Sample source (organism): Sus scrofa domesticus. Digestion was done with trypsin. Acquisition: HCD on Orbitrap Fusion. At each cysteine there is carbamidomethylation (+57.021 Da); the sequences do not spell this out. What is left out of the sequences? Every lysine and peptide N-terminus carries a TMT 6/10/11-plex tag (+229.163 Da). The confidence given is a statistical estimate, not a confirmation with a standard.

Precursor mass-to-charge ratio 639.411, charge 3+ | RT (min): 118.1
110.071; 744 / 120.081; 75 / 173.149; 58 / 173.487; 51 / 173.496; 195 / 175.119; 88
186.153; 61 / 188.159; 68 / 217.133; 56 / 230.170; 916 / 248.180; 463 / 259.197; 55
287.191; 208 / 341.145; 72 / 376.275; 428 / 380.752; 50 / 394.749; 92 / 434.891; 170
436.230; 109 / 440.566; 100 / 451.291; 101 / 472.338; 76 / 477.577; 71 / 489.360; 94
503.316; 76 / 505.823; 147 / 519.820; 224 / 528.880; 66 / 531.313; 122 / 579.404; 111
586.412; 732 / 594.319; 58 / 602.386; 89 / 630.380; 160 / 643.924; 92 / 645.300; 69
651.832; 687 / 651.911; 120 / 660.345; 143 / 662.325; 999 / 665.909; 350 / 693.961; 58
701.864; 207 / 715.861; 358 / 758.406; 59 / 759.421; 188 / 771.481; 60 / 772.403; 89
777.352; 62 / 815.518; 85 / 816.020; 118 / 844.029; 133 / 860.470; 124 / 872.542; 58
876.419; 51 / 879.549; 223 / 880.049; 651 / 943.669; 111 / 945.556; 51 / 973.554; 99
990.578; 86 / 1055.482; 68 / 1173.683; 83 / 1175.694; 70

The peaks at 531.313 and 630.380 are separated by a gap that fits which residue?
Observed difference: 99.067. Matching residue: valine (V). Residue mass: 99.068.

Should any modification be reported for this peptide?
No.

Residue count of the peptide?
11 residues in total.

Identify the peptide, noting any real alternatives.
GPFVETLKPIK
Chance of being right: 0.99

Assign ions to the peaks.
- 376.275: y1
- 489.360: y2
- 586.412: y3
- 943.669: y4
- 472.338: y4^2
- 528.880: y5^2
- 579.404: y6^2
- 643.924: y7^2
- 815.518: y10^2
- 287.191: b1
- 531.313: b3
- 630.380: b4
- 759.421: b5
- 860.470: b6
- 973.554: b7
- 665.909: b8^2
- 259.197: a1
- 503.316: a3
- 602.386: a4
- 945.556: a7
- 120.081: imm. F
- 230.170: intact tag
- 816.020: y10^2 isotope

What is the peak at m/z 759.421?
m/z 759.421 is b5: the first 5 residues (GPFVE), charge 1+.

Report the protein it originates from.
Titin (A0A480SN35), residues 12167 to 12177; it is shared, with other genes numbering 19.

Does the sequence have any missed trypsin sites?
None were missed.

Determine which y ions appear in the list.
y1, y2, y3, y4, y5, y6, y7 and y10.